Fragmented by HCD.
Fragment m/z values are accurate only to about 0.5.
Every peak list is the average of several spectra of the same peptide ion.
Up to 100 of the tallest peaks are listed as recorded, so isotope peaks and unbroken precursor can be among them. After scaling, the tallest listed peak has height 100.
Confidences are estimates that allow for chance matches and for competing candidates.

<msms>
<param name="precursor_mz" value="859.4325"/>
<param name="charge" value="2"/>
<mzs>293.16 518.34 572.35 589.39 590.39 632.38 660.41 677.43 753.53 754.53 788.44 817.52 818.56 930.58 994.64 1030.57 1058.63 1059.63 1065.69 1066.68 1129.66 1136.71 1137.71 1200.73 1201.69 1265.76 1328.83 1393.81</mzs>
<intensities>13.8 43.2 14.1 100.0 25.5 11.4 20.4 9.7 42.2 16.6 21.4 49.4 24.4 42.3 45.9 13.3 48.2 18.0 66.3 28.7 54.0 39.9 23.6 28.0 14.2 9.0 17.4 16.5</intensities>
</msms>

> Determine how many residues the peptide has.
It contains 15 residues.

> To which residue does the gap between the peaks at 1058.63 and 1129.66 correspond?
Here the gap is 71.03, a match for alanine (A) with its residue mass of 71.04.

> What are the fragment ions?
* 518.34 = b4
* 572.35 = b5-NH3 or y5-NH3
* 589.39 = y5
* 590.39 = y5 13C
* 632.38 = a6
* 660.41 = b6
* 788.44 = b7
* 817.52 = y7
* 818.56 = y7 13C
* 930.58 = y8
* 1030.57 = b9
* 1058.63 = y9
* 1059.63 = y9 13C
* 1129.66 = y10
* 1200.73 = y11
* 1201.69 = y11 13C
* 1328.83 = y12

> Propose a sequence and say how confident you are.
PYEQAAQIEVPM(ox)VAR - near certain